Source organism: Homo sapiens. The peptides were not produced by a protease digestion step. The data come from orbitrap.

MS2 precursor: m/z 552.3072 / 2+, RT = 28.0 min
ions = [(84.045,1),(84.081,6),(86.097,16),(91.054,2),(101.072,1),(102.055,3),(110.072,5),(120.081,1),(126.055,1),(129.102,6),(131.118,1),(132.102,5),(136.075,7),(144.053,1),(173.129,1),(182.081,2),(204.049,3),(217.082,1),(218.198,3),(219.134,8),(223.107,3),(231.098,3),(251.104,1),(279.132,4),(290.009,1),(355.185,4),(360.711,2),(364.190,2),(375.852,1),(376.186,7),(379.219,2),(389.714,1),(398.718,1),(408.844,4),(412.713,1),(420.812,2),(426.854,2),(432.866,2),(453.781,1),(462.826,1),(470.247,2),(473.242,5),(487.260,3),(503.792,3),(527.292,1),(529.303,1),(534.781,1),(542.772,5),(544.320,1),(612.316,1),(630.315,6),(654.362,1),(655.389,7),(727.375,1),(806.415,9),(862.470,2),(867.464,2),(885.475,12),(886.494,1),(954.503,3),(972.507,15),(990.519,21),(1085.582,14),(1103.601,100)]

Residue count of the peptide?
Residues: 9.

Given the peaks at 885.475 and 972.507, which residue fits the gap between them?
The distance between the peaks is 87.032, which fits the residue mass of serine (S), 87.032.

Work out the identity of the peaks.
y1 +L (132.102), y2 +S (219.134), y8 (990.519), b4 (527.292), b5 +K (655.389), b7 +TE (885.475), b8 +S (972.507), b7-18 (867.464), b8-18 (954.503), parent (1103.601), imm. E-18 (84.045), imm. K-17 (84.081), imm. L/I (86.097), imm. Q (101.072), imm. E (102.055)

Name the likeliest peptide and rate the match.
IQREKTESL, probability 0.95